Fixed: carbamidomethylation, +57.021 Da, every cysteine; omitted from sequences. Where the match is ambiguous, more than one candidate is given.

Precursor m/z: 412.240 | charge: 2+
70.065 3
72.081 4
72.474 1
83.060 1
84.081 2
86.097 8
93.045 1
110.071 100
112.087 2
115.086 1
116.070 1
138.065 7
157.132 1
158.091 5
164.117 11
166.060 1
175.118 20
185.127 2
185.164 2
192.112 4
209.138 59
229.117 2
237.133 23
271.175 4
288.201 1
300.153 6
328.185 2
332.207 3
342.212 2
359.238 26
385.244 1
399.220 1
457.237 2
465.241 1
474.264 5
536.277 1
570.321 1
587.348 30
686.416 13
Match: HVLDALR
Est. probability: 99%
Next best: n/a
Monoisotopic mass: 822.4712 Da | Bond coverage: 6 of 6 | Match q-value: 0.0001
Fragment assignments: 175.118 = y_1, 288.201 = y_2, 359.238 = y_3, 474.264 = y_4, 587.348 = y_5, 686.416 = y_6, 237.133 = b_2, 465.241 = b_4, 536.277 = b_5, 158.091 = y_1-NH3, 271.175 = y_2-NH3, 342.212 = y_3-NH3, 457.237 = y_4-NH3, 570.321 = y_5-NH3, 332.207 = b_3-H2O, 209.138 = a_2, 157.132 = internal AL-CO, 185.127 = internal AL, 229.117 = internal LD, 300.153 = internal LDA, 328.185 = internal VLD, 399.220 = internal VLDA, 72.081 = imm V, 86.097 = imm L/I, 110.071 = imm H, 112.087 = imm R-NH3

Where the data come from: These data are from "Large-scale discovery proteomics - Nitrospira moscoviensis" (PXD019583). Sample organism: Nitrospira moscoviensis. The sample: run type: fraction series; strain: M-1; genome: NZ_CP011801.1; material: cells; medium: NOB mineral salts medium with nitrite; setting: membrane bioreactor, steady state; extract: soluble protein fraction, high pH reversed-phase fractionated; fraction: high pH fraction 4. The peptides come from proteins digested with trypsin. Spectrometer: Q Exactive.